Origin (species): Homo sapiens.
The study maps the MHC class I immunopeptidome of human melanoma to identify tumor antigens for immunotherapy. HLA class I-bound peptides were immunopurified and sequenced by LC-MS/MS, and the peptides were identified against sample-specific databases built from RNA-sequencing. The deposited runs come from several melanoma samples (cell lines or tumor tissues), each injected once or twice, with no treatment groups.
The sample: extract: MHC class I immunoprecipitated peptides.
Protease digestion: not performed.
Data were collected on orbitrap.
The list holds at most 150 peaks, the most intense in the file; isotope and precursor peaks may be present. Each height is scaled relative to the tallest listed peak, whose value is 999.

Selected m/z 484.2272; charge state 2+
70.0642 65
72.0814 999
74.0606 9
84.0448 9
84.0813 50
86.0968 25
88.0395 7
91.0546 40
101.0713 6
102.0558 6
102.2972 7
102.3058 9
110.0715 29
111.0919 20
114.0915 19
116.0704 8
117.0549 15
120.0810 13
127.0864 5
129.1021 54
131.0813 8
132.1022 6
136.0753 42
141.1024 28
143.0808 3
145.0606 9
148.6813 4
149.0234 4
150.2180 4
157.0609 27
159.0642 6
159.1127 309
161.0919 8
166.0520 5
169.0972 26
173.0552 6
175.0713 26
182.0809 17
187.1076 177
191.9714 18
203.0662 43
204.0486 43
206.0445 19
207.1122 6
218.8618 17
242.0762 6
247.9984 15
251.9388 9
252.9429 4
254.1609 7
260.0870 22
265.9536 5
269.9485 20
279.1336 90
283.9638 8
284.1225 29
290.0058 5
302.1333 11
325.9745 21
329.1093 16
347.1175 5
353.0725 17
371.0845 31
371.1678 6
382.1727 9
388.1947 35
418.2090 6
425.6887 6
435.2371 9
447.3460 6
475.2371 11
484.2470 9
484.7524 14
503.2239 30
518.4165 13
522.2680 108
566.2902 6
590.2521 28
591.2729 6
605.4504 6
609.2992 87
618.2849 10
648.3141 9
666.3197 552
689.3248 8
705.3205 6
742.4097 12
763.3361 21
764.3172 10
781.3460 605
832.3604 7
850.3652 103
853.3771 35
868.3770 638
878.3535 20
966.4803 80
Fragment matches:
  72.0814 immonium V
  868.3770 y8+
  781.3460 y7+
  666.3197 y6+
  159.1127 a2+
  187.1076 b2+
  522.2680 y4+
  850.3652 y8-H2O+
  279.1336 y2+
  609.2992 y5+
  70.0642 immonium P
  203.0662 int. SD
  136.0753 immonium Y
  388.1947 int. GSSR
  284.1225 b3-H2O+
  157.0609 int. SS-H2O
  169.0972 b2-H2O+
  175.0713 int. SS
  260.0870 int. SDG
  763.3361 y7-H2O+
  182.0809 y1+
  302.1333 b3+
  764.3172 y7-NH3+
  382.1727 y7-H2O++
  648.3141 y6-H2O+
  145.0606 int. GS
  435.2371 y3+
  689.3248 b7+
  88.0395 immonium D
  254.1609 int. RP
  418.2090 y3-NH3+
  425.6887 y8-H2O++
  242.0762 int. SDG-H2O
  173.0552 int. DG
  347.1175 int. SDGS
Proposed peptides:
1. VSDGSSRPY (confidence 99%)
Modified residues: none
Chemical formula: C40H62N12O16
Error: -0.9 ppm
Share of listed intensity explained: 81%
Bond coverage: 8 of 8
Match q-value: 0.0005
Organism: Homo sapiens
Observed mass: 966.440 Da